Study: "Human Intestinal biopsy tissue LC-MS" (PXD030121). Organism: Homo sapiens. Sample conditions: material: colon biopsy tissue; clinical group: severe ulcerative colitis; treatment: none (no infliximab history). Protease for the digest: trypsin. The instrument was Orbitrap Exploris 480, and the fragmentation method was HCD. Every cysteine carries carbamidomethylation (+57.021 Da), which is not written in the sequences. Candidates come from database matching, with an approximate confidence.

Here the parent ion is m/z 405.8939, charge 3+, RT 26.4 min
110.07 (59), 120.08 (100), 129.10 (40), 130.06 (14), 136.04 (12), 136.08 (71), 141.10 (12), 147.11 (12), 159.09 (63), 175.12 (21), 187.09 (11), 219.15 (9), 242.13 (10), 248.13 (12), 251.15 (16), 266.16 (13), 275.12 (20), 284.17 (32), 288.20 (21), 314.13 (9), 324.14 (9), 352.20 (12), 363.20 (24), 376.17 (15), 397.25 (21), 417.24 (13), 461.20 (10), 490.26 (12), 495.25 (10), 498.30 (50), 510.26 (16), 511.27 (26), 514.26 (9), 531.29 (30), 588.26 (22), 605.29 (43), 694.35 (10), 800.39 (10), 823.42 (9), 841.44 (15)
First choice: KVFDDLTLHK [near certain]
Modifications: none
Elemental formula: C56H90N14O16
Precursor mass error: -5.0 ppm
Share of listed intensity explained: 52%
Cleavages seen: 8 of 9
Taxon: Homo sapiens
Order taken from the database: V2-F3
Labelled peaks: imm H 110.07; imm F 120.08; y1-H2O 129.10; y1 147.11; int. LH 251.15; y2-H2O 266.16; y2 284.17; int. TLH 352.20; y9^3 363.20; y3 397.25; b4 490.26; y4 498.30; b5-NH3 588.26; b5 605.29; y7-H2O 823.42; y7 841.44